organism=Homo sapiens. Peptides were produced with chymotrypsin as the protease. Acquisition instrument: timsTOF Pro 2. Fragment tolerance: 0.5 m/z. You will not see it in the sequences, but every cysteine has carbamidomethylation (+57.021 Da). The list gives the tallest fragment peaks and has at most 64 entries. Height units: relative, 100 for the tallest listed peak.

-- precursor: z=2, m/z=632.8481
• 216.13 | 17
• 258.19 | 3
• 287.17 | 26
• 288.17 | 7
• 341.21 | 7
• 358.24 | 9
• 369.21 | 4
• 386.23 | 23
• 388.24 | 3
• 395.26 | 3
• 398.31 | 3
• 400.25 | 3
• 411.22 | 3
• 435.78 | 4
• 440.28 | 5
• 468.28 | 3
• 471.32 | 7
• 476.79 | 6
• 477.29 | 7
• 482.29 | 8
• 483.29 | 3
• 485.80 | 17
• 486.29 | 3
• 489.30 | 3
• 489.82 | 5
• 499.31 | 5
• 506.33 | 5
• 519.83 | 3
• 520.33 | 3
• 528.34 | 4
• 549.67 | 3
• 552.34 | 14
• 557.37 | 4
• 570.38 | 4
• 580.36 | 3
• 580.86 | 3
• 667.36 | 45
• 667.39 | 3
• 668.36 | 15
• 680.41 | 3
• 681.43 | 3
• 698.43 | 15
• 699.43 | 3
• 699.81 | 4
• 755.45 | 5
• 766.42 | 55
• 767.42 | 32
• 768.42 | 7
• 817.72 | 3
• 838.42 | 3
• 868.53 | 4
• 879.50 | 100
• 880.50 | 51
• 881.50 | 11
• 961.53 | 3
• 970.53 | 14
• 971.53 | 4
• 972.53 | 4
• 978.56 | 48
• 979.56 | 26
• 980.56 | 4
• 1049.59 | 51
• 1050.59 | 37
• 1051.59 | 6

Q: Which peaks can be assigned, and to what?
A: 552.34 -> y4+ | 667.36 -> y5+ +D | 766.42 -> y6+ +V | 879.50 -> y7+ +L | 440.28 -> y7++ | 978.56 -> y8+ +V | 489.82 -> y8++ | 1049.59 -> y9+ +A | 216.13 -> b2+ +SQ | 287.17 -> b3+ +A | 386.23 -> b4+ +V | 499.31 -> b5+ +L | 970.53 -> b9+ | 485.80 -> b9++ | 961.53 -> y8-NH3+ | 369.21 -> b4-NH3+ | 482.29 -> b5-NH3+ | 580.36 -> b6-H2O+ | 358.24 -> a4+ | 471.32 -> a5+ | 570.38 -> a6+ | 483.29 -> b5-NH3+ isotope | 767.42 -> y6+ isotope | 880.50 -> y7+ isotope | 971.53 -> b9+ isotope | 979.56 -> y8+ isotope | 1050.59 -> y9+ isotope

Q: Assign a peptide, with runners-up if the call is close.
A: SQAVLVDRTIY
Certainty: 0.99
Other contenders: -

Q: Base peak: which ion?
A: Peak m/z 879.50 -> y7+: the last 7 residues (LVDRTIY), charge 1+.

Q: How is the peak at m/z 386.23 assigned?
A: Ion b4+ is the peak at m/z 386.23: the first 4 residues (SQAV), charge 1+.